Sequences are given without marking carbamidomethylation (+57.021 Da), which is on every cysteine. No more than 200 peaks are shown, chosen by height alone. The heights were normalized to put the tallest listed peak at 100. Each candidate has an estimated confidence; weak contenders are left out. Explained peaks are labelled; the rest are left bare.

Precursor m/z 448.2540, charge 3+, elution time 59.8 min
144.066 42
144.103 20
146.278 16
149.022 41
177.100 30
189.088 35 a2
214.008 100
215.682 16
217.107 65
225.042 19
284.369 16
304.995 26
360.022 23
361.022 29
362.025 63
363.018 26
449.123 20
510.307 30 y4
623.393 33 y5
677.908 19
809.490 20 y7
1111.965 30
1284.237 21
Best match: DTLGFSVLHVVR
Confidence: 90%
Not ruled out: nothing close
Bonds covered: 3 of 11
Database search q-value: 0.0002
Precursor neutral mass: 1341.740 Da

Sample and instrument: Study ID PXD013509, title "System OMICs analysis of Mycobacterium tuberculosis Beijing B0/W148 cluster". This sample is of Mycobacterium tuberculosis origin. Recorded for this sample: material: cells; medium: Middlebrook 7H9 with OADC; extract: whole-cell lysate, in-gel trypsin digest. Peptides were produced with trypsin as the protease. Instrument of acquisition: Q Exactive.